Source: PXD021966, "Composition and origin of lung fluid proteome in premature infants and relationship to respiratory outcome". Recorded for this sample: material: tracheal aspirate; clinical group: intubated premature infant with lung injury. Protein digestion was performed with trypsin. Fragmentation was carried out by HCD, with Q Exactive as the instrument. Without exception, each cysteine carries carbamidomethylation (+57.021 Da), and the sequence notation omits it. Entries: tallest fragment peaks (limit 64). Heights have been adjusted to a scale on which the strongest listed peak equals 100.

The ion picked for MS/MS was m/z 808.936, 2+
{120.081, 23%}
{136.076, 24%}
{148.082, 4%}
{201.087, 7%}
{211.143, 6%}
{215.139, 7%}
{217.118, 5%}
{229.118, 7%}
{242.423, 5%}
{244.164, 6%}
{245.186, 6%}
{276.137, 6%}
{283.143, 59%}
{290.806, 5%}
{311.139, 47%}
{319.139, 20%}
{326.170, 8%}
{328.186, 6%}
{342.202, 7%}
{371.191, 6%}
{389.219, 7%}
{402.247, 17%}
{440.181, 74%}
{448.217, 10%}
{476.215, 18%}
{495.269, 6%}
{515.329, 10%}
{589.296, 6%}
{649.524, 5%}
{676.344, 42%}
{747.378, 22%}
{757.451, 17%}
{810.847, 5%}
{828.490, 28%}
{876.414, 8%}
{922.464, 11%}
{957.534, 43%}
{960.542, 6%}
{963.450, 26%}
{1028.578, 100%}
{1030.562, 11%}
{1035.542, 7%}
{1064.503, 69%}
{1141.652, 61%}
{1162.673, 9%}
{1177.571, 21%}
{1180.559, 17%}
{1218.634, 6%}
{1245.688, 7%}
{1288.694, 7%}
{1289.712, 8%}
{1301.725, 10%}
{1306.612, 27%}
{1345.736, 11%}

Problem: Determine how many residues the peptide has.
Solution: Its length is 15 residues.

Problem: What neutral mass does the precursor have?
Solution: By the relation M = (m/z − 1.00728) × 2, M is 1615.857 Da.

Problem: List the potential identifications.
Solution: AEAGFLAEAELLNLR
Confidence in the match: near certain, 99%

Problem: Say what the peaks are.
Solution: 120.081 [imm. F], 201.087 [b2], 311.139 [b4-18], 389.219 [internal AGFL], 402.247 [y3], 448.217 [a5], 476.215 [b5], 515.329 [y4], 589.296 [b6], 757.451 [y6], 828.490 [y7], 957.534 [y8], 1028.578 [y9], 1141.652 [y10], 1345.736 [y12]